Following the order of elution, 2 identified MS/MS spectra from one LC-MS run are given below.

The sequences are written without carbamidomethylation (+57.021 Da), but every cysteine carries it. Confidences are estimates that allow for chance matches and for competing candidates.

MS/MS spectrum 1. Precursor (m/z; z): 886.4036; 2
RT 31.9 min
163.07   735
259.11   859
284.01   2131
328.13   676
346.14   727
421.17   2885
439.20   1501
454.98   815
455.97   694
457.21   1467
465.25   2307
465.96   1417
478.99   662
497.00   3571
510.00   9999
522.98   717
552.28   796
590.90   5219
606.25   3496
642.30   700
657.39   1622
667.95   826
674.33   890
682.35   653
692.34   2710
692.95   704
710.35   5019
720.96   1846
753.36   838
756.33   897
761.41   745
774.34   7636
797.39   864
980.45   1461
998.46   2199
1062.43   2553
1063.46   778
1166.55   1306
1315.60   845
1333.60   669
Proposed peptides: {"TGSPGGPGVSGGSPAGGAGGGSSG": "very likely, 90%"}
Theoretical neutral mass: 1770.7769 Da; Precursor mass error: +8.9 ppm; Bonds covered: 7 of 23; Residues whose order the peaks leave open: T1-G6, P7-V9, G11-S13, P14-A15, G16-A18, G19-S22, S23-G24
Ions assigned:
774.34,y11
710.35,b9
606.25,y9
421.17,y6
692.34,b9-H2O
1062.43,y15
465.25,int. PGGPGV
998.46,b13
439.20,b6-H2O
457.21,b6
980.45,b13-H2O
1166.55,b15
756.33,y11-H2O
797.39,b10
259.11,int. GGGS
1315.60,y18
163.07,y2
346.14,y5-H2O
1333.60,b18-H2O
682.35,a9

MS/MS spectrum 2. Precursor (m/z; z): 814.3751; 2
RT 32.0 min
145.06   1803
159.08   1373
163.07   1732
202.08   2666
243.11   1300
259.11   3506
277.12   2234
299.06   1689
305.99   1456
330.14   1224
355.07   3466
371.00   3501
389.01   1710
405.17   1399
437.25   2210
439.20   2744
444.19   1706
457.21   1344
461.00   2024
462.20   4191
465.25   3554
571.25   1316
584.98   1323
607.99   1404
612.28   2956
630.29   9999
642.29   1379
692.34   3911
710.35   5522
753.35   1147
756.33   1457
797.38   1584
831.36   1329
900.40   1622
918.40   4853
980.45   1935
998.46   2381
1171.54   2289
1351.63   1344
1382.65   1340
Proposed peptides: {"TGSPGGPGVSGGSPAGGAGGGS": "very likely, 90%"}
Theoretical neutral mass: 1626.7234 Da; Precursor mass error: +7.5 ppm; Bonds covered: 9 of 21; Residues whose order the peaks leave open: T1-G2, S3-G6, P7-V9, G11-S13, P14-A15, G17-A18, G21-S22
Ions assigned:
630.29,y9
710.35,b9
918.40,y13
462.20,y7
692.34,b9-H2O
465.25,int. PGGPGV
259.11,y4-H2O
612.28,y9-H2O
439.20,b6-H2O
202.08,y3-H2O
998.46,b13
1171.54,y16
277.12,y4
980.45,b13-H2O
145.06,y2-H2O
163.07,y2
444.19,y7-H2O
797.38,b10
756.33,y11-H2O
405.17,y6
159.08,b2
457.21,b6
1351.63,b18
831.36,y12
243.11,int. GGAG
330.14,y5-H2O

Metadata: Taxon: Homo sapiens. MS/MS fragmentation: HCD.